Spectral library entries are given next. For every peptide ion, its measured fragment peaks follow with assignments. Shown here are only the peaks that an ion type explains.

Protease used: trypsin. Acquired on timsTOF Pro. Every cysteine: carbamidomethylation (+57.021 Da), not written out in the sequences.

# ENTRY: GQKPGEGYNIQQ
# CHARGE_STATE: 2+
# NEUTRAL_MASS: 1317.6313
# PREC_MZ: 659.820
# m/z | rel_int | Annotation
257.122 | 15 | y2-18
275.134 | 10 | y2
504.203 | 12 | int. PGEGY
579.281 | 8 | b6-18
597.295 | 20 | b6
618.247 | 24 | int. PGEGYN
817.378 | 40 | b8
914.394 | 30 | b9-17
931.423 | 81 | b9
988.438 | 25 | y9-17
1005.457 | 64 | y9
1016.510 | 58 | a10
1027.478 | 35 | b10-17
1044.504 | 100 | b10
1133.552 | 26 | y10
1155.542 | 32 | b11-17
1172.566 | 65 | b11
1318.627 | 39 | precursor
Assignment confidence: secure